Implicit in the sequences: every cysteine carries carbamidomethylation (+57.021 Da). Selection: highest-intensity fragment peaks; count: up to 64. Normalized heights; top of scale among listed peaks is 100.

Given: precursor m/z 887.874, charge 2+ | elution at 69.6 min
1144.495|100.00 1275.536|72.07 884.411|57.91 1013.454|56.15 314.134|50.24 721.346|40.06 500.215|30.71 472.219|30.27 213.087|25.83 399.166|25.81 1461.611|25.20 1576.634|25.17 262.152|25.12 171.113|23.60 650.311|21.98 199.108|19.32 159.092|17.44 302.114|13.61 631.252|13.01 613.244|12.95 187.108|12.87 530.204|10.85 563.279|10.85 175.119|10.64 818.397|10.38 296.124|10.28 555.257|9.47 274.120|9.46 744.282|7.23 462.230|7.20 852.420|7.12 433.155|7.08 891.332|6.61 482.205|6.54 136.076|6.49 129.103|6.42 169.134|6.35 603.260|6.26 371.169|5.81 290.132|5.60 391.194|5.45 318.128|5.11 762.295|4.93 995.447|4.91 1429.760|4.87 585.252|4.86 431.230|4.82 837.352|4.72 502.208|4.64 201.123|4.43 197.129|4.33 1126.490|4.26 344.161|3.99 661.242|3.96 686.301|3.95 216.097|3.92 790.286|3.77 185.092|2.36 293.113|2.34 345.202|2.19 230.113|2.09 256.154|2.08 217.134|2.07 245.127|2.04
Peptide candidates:
1. TPDWMMEYASTAESR	0.99
Modified residues: none
Molecular formula: C75H111N19O27S2
Theoretical neutral mass: 1773.7338 Da
Bond coverage: 14 of 14
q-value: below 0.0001
Taxon: Myxococcus xanthus
Residues the ladder does not order: none
Fragment annotation: [(1144.50, "y10"), (1275.54, "y11"), (884.41, "y8"), (1013.45, "y9"), (314.13, "b3"), (721.35, "y7"), (500.22, "b4"), (472.22, "a4"), (213.09, "int. PD"), (399.17, "int. PDW"), (1461.61, "y12"), (1576.63, "y13"), (262.15, "y2"), (171.11, "a2"), (650.31, "y6"), (199.11, "b2"), (159.09, "imm W"), (302.11, "int. DW"), (631.25, "b5"), (613.24, "b5-H2O"), (530.20, "int. PDWM"), (563.28, "y5"), (175.12, "y1"), (296.12, "b3-H2O"), (274.12, "int. DW-CO"), (744.28, "b6-H2O"), (462.23, "y4"), (433.16, "int. DWM"), (891.33, "b7"), (482.21, "b4-H2O"), (136.08, "imm Y"), (603.26, "a5"), (290.13, "int. WM-CO"), (391.19, "y3"), (318.13, "int. WM"), (762.30, "b6"), (995.45, "y9-H2O"), (837.35, "y14 2+"), (1126.49, "y10-H2O"), (790.29, "int. PDWMME"), (185.09, "int. PD-CO"), (293.11, "int. EY"), (245.13, "y2-NH3")]

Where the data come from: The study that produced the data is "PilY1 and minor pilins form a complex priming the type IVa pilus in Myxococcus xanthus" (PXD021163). Sampled organism(s): Myxococcus xanthus DK 1622. The sample: strain: DK1622 derivative. The proteins were cleaved with trypsin. Spectrometer: Q Exactive.